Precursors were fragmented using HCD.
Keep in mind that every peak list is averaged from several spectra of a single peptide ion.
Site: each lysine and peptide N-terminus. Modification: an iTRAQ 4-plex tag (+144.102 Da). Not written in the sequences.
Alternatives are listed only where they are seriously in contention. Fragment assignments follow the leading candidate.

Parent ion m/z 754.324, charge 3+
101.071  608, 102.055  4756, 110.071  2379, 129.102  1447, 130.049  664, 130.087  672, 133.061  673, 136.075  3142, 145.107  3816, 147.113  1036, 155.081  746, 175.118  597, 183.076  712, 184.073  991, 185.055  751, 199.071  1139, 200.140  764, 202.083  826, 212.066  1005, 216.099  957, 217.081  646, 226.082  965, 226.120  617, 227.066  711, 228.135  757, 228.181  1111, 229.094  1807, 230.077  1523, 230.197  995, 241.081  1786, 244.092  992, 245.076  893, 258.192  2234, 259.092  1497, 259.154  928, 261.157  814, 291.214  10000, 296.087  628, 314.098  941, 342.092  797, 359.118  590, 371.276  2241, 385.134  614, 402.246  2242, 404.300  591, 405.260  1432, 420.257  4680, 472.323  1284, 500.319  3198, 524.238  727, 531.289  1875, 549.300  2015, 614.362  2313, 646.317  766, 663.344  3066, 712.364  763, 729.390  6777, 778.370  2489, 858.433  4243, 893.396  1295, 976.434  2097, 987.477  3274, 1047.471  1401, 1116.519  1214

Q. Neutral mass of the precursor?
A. 2259.950 Da, calculated as (m/z − 1.00728) × 3.

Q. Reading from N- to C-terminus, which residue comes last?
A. Residue: lysine (K).

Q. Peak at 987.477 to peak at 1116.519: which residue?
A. Between the peaks lies a gap of 129.042, matching glutamate (E), for which the residue mass is 129.043.

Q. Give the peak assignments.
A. immonium E 102.055, tag ion 145.107, internal ND-CO 202.083, internal EN-CO 216.099, internal DE-CO 217.081, internal EN-H2O 226.082, internal DE-H2O 227.066, internal ND 230.077, a(1) 230.197, internal EE-H2O 241.081, internal EN 244.092, internal DE 245.076, b(1) 258.192, internal EE 259.092, y(1) 291.214, internal END 359.118, b(2) 371.276, y(2)-H2O 402.246, y(2) 420.257, a(3) 472.323, b(3) 500.319, y(8)-H3PO4++ 524.238, y(3)-H2O 531.289, y(3) 549.300, b(4) 614.362, y(4)-NH3 646.317, y(4) 663.344, b(5)-NH3 712.364, b(5) 729.390, y(5) 778.370, b(6) 858.433, y(6) 893.396, y(7)-H3PO4 976.434, b(7) 987.477, y(8)-H3PO4 1047.471, b(8) 1116.519

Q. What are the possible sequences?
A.
1. ILENDEEEAT(ph)DDNEEK, 0.99

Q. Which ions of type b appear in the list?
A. b1, b2, b3, b4, b5, b6, b7 and b8.

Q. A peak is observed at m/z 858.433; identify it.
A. The signal at m/z 858.433 is annotated b(6): the first 6 residues (ILENDE), charge 1+.